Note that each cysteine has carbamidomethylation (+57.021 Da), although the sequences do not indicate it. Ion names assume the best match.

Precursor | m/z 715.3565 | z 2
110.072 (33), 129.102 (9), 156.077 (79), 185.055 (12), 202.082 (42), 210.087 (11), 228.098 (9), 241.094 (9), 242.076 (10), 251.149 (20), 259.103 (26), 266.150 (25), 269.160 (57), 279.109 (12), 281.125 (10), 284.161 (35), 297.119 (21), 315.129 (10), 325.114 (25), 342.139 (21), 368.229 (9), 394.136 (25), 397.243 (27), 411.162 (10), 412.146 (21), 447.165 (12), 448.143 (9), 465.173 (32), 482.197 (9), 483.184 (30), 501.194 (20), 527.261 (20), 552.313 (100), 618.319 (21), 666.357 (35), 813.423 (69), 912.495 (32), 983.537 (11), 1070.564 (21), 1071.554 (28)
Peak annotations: 156.077 y1 +H, 269.160 y2 +L, 368.229 y3 +V, 552.313 y5 +PS, 666.357 y6 +N, 813.423 y7 +F, 912.495 y8 +V, 983.537 y9 +A, 1070.564 y10 +S, 202.082 b2 +SN, 259.103 b3 +G, 251.149 y2-18, 185.055 b2-17, 241.094 b3-18, 242.076 b3-17, 342.139 b4-18, 501.194 b6-17, 266.150 internal-PSV-18, 284.161 internal-PSV, 397.243 internal-PSVL, 110.072 Imm-H
Best hit: SNGTSAVFNPSVLH
Confidence in the match: 0.99
Modifications: none | Molecular formula: C62H96N18O21 | Calculated monoisotopic mass: 1428.6997 Da | Precursor mass error: -0.9 ppm | Explained intensity: 68% | Bond coverage: 11 of 13 | Source protein: Muscleblind-like protein 2 (MBNL2, Q5VZF2) | Neutral mass: 1428.698 Da

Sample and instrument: The biological material was derived from Homo sapiens. The fragmentation method was HCD.